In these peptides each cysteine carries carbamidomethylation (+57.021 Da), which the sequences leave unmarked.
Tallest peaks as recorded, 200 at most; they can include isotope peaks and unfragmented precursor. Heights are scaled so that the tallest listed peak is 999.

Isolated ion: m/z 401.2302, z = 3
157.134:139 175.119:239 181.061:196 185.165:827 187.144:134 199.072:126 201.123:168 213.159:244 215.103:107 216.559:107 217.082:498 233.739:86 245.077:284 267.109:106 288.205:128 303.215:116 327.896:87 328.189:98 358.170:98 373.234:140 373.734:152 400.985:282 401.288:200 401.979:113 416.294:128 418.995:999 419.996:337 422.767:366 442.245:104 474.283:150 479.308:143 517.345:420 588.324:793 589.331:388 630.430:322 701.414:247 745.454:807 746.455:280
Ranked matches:
1. DELVDITLKR - confident, 99%
PTMs: none; Elemental formula: C52H92N14O18; Theoretical neutral mass: 1200.6714 Da; Precursor error: -2.2 ppm; Intensity explained: 49%; Bonds covered: 8 of 9; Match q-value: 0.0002; Protein match: Arginine--tRNA ligase (argS, O67068); Residues: 512-521; Residues whose order the peaks leave open: D1-E2
Peaks accounted for: 175.119 y1+, 303.215 y2+, 416.294 y3+, 517.345 y4+, 630.430 y5+, 745.454 y6+, 373.234 y6++, 422.767 y7++, 479.308 y8++, 245.077 b2+, 217.082 a2+, 185.165 internal LV-CO, 213.159 internal LV, 215.103 internal VD, 328.189 internal LVD, 746.455 y6+ M+1

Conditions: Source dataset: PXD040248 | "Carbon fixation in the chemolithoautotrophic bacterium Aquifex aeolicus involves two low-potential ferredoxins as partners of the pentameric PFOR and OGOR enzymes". The sample under study is from Aquifex aeolicus. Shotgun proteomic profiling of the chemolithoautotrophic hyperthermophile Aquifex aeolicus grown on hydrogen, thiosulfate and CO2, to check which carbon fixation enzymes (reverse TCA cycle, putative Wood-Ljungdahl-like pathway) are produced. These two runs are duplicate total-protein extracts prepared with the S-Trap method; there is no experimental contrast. Conditions of this sample: strain: VF5; material: cells; medium: SME mineral medium with H2/CO2 and thiosulfate; time: late exponential phase; extract: soluble fraction. Protease: trypsin. Acquisition: HCD on Q Exactive.